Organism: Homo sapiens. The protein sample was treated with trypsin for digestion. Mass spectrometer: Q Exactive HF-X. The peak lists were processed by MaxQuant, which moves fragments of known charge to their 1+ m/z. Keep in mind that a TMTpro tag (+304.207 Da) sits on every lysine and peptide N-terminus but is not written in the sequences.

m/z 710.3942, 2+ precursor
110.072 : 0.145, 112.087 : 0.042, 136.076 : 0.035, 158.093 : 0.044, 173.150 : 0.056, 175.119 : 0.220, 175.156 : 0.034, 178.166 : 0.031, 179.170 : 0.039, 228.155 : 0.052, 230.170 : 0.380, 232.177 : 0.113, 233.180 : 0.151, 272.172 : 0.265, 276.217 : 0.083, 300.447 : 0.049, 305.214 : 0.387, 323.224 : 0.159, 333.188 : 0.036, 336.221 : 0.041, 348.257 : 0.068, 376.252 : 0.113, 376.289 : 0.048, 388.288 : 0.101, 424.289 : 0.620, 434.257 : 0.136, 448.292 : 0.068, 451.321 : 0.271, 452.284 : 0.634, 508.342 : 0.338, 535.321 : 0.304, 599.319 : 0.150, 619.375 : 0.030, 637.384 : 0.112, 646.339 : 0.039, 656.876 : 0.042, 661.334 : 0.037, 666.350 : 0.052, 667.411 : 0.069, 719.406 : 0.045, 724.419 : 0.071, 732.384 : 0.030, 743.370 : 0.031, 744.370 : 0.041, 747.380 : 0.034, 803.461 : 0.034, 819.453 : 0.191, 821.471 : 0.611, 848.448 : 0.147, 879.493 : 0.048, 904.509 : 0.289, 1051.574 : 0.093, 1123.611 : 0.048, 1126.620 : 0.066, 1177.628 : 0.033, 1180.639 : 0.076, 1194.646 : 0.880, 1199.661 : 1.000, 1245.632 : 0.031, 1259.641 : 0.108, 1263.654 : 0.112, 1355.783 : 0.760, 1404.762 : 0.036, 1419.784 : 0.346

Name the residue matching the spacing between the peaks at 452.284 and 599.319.
The residue mass of methionine (M) with oxidation is 147.035, which matches the gap of 147.035.

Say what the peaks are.
305.214 whole tag; 424.289 a1; 451.321 y1; 452.284 b1; 508.342 y2; 535.321 b2-64; 599.319 b2; 619.375 y3-18; 637.384 y3; 719.406 b4-64; 724.419 y4; 803.461 y5-18; 821.471 y5; 848.448 b5-64; 904.509 y6-64; 1419.784 precursor

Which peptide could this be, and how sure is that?
FM[Oxidation]PSEGK
Estimated probability: 99%

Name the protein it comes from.
Alpha-actinin-2 (ACTN2, P35609), residues 360 to 366; it is shared, with other genes numbering 2.

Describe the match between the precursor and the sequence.
+1.0 ppm, based on a calculated m/z of 710.3935.